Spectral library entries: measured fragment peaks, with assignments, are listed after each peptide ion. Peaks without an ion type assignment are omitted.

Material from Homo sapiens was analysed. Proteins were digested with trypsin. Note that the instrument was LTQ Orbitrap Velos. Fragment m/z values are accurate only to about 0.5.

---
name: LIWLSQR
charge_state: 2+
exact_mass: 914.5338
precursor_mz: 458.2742
productMz: [175.00, 199.06, 227.05, 303.08, 345.12, 390.16, 391.11, 413.17, 414.12, 449.22, 498.27, 503.24, 504.13, 526.29, 527.24, 613.31, 689.33, 690.28, 741.39]
y: [0.01, 0.23, 0.31, 0.02, 0.13, 0.18, 0.04, 0.08, 0.02, 0.07, 0.02, 0.11, 0.03, 0.13, 0.04, 0.02, 1.00, 0.40, 0.02]
ann: ["y1", "a2", "b2", "y2", "y5++", "y3", "y3 isotope", "b3", "b3 isotope", "p-H2O++", "a4", "y4", "y4 isotope", "b4", "b4 isotope", "b5", "y5", "y5 isotope", "b6"]
Confidence in the match: confident